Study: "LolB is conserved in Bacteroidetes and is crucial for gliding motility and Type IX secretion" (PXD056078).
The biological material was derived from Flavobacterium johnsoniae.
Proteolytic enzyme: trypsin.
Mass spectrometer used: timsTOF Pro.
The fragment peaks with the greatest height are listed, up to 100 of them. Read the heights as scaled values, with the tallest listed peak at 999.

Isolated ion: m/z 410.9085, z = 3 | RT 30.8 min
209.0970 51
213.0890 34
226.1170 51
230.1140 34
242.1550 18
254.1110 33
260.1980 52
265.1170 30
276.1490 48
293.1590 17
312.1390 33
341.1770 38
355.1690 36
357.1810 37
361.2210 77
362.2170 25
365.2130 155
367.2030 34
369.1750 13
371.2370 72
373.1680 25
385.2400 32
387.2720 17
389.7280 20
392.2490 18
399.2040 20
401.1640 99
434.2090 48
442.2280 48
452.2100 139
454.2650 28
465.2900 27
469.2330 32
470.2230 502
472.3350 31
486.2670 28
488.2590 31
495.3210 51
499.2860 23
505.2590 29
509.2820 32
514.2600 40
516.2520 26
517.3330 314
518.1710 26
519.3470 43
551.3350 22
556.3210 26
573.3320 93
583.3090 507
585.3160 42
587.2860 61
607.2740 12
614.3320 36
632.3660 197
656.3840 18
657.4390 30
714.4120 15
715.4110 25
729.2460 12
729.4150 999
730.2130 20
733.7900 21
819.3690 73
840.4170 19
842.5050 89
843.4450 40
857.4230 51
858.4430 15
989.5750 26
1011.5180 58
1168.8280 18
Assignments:
260.1980 y2+
517.3330 y4+
632.3660 y5+
729.4150 y6+
365.2130 y6++
842.5050 y7+
989.5750 y8+
242.1550 b3+
486.2670 b9++
583.3090 internal PDKEI
Candidate: LAGFIPDKEIK
Probability: 99%
Modifications: none; Formula: C58H95N13O16; Calculated monoisotopic mass: 1229.7020 Da; Mass error: +1.4 ppm; Explained intensity: 46%; Backbone bonds with an ion: 6 of 10; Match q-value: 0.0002; Neutral mass: 1229.704 Da